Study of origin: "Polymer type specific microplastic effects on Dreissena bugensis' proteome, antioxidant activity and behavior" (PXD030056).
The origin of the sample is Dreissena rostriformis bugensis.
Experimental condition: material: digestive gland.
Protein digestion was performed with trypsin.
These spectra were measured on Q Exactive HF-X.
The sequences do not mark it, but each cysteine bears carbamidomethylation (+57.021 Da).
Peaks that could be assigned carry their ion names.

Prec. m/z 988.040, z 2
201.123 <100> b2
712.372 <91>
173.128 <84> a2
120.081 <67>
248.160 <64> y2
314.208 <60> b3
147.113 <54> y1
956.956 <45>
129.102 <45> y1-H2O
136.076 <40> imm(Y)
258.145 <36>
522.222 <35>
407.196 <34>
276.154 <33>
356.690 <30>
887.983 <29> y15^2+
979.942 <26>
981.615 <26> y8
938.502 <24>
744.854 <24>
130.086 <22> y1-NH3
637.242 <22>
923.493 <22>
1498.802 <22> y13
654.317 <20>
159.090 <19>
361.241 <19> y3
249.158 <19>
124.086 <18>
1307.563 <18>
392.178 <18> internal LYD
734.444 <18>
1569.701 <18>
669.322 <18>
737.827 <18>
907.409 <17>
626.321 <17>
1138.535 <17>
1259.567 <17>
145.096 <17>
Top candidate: SILYDDSSIHKIELITK (probable, 90%)
Calculated monoisotopic mass: 1974.0674 Da; Cleavages seen: 7 of 16; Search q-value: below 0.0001; Source protein: Proteasome subunit alpha type (DPMN_075789, A0A9D3YL62); Residues: 53-69; Observed mass: 1974.065 Da; Order taken from the database: S1-I2, D5-I9, H10-L14